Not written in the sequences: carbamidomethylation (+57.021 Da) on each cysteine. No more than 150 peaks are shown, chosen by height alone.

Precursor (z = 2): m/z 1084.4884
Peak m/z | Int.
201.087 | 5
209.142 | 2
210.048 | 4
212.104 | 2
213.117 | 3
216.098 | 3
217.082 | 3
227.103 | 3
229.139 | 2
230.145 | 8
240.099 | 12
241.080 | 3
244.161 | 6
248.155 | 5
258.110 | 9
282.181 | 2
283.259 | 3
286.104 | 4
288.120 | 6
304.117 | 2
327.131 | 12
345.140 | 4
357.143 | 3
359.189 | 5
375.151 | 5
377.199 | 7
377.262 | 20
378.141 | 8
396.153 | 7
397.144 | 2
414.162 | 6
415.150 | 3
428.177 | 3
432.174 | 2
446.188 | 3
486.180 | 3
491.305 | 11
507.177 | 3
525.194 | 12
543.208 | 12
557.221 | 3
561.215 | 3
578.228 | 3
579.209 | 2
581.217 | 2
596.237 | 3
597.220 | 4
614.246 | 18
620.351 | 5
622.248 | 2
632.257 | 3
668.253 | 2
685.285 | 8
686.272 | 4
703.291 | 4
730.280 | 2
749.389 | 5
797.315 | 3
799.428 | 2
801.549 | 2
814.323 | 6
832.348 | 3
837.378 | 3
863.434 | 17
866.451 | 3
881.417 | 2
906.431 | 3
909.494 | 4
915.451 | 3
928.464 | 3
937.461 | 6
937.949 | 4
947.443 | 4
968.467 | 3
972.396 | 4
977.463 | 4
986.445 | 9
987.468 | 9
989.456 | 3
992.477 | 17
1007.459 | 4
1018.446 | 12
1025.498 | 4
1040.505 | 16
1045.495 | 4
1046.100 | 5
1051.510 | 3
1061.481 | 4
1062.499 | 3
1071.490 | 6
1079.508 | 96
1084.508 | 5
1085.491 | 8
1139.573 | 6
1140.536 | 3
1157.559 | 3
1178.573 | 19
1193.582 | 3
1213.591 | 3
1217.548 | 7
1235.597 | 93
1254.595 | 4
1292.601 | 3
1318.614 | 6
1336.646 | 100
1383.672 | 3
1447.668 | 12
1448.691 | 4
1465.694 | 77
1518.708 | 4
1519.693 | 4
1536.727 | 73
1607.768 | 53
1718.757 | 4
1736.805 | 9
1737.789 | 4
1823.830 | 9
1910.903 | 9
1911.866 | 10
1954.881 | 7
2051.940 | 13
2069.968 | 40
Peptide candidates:
  EQSSEAAETGVSENEENPVR(+6.02) | very strong
Modified residues: a heavy SILAC label on R20
Precursor error: +0.6 ppm
Bond coverage: 16 of 19
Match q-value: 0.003
Protein match: Sister chromatid cohesion protein PDS5 homolog A (PDS5A, Q29RF7)
Residues: 1184-1203
Species: Homo sapiens
Measured neutral mass: 2166.962 Da
Ions assigned: 1336.646 y12, 1079.508 y9, 1235.597 y11, 1465.694 y13, 1536.727 y14, 1607.768 y15, 377.262 y3, 1178.573 y10, 614.246 b6-H2O, 863.434 y7, 992.477 y8, 1447.668 y13-H2O, 240.099 b2-H2O, 327.131 b3-H2O, 543.208 b5-H2O, 491.305 y4, 1823.830 y17, 258.110 b2, 1736.805 y16, 685.285 b7-H2O, 288.120 int SEA, 414.162 b4-H2O, 814.323 b8-H2O, 201.087 int EA, 749.389 y6, 620.351 y5, 375.151 int SSEA, 686.272 b7-NH3, 286.104 int SSE-H2O, 345.140 b3, 703.291 b7, 1518.708 y14-H2O, 972.396 b10-H2O, 1519.693 y14-NH3, 415.150 b4-NH3, 217.082 int SE, 632.257 b6, 241.080 b2-NH3, 561.215 b5, 216.098 int QS, 304.117 int SSE, 432.174 b4, 212.104 int NP

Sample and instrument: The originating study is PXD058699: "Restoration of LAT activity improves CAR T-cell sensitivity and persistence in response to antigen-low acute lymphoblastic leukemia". The sample was obtained from Homo sapiens. The digesting enzyme was trypsin. Acquired on Q Exactive HF-X. These are deconvoluted peaks, so an ion of higher charge, the precursor included, can appear at its 1+ m/z.